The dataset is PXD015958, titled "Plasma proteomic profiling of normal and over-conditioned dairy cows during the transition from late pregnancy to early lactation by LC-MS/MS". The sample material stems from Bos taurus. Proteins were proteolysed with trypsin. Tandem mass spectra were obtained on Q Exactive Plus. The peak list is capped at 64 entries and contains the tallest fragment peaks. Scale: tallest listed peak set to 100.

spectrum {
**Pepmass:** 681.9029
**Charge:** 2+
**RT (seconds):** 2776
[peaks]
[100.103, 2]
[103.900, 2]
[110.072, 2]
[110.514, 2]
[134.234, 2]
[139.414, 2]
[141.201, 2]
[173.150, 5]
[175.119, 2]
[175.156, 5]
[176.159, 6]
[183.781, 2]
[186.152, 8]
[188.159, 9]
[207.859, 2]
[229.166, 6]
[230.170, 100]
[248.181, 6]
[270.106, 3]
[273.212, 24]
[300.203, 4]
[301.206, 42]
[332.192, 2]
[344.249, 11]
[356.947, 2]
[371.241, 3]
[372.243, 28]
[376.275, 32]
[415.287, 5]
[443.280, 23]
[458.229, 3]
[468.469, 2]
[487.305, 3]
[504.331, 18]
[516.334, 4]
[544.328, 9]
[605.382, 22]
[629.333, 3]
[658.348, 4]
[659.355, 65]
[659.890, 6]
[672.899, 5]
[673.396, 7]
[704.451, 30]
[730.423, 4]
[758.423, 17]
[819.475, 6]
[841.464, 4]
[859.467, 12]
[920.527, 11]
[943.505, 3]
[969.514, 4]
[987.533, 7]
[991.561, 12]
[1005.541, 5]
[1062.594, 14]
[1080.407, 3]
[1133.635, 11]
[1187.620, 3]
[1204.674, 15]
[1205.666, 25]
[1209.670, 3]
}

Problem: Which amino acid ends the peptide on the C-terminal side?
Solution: The residue is lysine (K).

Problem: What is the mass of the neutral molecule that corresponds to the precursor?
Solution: Subtract 1.00728 from the m/z and multiply the result by 2: 1361.791 Da.

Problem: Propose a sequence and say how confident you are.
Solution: (+229.16)-AAATDVTQK(+229.16) [high]

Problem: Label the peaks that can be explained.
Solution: 230.170: intact tag, 659.355: b5, 301.206: b1, 376.275: y1, 704.451: y4, 372.243: b2, 273.212: a1, 443.280: b3, 605.382: y3, 504.331: y2, 758.423: b6, 1062.594: y8, 991.561: y7, 859.467: b7, 920.527: y6, 344.249: a2, 544.328: b4, 987.533: b8, 673.396: parent-H2O++ isotope, 819.475: y5, 672.899: parent-H2O++, 415.287: a3, 516.334: a4, 969.514: b8-H2O, 730.423: a6, 841.464: b7-H2O, 487.305: y2-NH3

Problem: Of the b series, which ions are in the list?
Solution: b1, b2, b3, b4, b5, b6, b7 and b8.

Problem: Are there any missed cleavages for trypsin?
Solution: None.

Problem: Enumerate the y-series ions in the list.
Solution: y1, y2, y3, y4, y5, y6, y7 and y8.

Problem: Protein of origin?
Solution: Ovarian and testicular apolipoprotein N (ApoN, Q68RU0), residues 191 to 199.